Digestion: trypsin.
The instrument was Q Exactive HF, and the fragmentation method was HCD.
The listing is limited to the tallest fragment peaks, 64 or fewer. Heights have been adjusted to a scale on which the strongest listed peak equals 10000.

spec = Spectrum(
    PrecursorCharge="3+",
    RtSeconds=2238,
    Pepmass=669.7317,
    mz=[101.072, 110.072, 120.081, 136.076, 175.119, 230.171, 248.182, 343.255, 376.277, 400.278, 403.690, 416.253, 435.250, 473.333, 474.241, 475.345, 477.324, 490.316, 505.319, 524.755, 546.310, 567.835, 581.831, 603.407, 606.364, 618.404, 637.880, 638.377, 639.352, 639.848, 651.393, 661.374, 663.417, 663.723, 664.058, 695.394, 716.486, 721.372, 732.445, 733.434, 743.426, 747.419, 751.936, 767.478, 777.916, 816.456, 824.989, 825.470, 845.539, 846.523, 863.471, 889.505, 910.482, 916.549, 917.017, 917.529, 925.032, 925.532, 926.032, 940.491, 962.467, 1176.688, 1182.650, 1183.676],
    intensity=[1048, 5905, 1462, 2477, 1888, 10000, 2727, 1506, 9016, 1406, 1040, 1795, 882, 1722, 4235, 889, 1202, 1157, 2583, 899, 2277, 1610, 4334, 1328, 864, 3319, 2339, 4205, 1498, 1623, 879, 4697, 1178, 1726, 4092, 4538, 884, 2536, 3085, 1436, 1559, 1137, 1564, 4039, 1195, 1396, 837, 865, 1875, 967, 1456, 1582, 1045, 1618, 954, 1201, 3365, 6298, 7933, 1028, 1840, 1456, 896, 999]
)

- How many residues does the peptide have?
  11 amino acid residues.

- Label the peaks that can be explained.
  - 376.277: y1 +K(tmt)
- 505.319: y2 +E
- 618.404: y3 +L
- 732.445: y4 +N
- 845.539: y5 +L
- 1176.688: y8 +PYA
- 767.478: y9²⁺ +K(tmt)
- 824.989: y10²⁺ +N(deam)
- 474.241: b2 +(tmt)-EN(deam)
- 416.253: b3²⁺ +K(tmt)
- 546.310: b5²⁺ +PY
- 581.831: b6²⁺ +A
- 638.377: b7²⁺ +L
- 695.394: b8²⁺ +N
- 751.936: b9²⁺ +L
- 816.456: b10²⁺ +E
- 743.426: b9-NH3²⁺
- 663.723: precursor-H2O³⁺
- 664.058: precursor-NH3³⁺
- 136.076: Y immonium
- 230.171: cleaved tag

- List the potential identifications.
  (tmt)-EN(deam)K(tmt)PYALNLEK(tmt) (very high, 99%)

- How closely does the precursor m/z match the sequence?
  The theoretical m/z is 669.7292, which gives an error of +3.8 ppm.